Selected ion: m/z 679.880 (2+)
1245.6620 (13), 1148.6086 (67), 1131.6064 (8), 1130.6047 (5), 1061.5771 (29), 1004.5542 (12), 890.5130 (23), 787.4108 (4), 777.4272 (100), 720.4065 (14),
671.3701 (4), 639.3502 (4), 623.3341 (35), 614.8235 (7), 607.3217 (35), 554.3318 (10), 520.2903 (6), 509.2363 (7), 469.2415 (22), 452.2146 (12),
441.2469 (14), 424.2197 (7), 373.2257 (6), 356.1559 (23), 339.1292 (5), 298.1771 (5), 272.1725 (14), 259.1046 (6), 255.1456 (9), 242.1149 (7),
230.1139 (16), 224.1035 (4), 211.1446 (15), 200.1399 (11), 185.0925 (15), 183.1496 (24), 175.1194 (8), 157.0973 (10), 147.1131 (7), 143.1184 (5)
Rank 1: LPSGNIGISFTPR
Certainty: 90%
Mods: none
Chemical formula: C61H99N17O18
Matched intensity: 86%
Bond coverage: 11 of 12
Order taken from the database: F10-T11
Interpreted peaks: y1 at 175.1194, y2 at 272.1725, y4 at 520.2903, y5 at 607.3217, y6 at 720.4065, y7 at 777.4272, y8 at 890.5130, y9 at 1004.5542, y10 at 1061.5771, y11 at 1148.6086, y12 at 1245.6620, y12²⁺ at 623.3341, b2 at 211.1446, b3 at 298.1771, b5 at 469.2415, b7 at 639.3502, y2-NH3 at 255.1456, y11-H2O at 1130.6047, y12-NH3²⁺ at 614.8235, b5-NH3 at 452.2146, a2 at 183.1496, a5 at 441.2469, precursor-NH3²⁺ at 671.3701, int. PS-CO at 157.0973, int. PS at 185.0925, int. PSG-H2O at 224.1035, int. PSG at 242.1149, int. SGN at 259.1046, int. PSGN at 356.1559

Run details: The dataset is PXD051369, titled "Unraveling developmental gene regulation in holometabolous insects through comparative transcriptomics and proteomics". The specimen is from Bombyx mori. Experimental condition: material: whole animal; time: pupa, day 3 post-pupation; stage: pupa. Proteolytic enzyme: trypsin. Acquisition details: instrument Orbitrap Exploris 480, fragmentation HCD.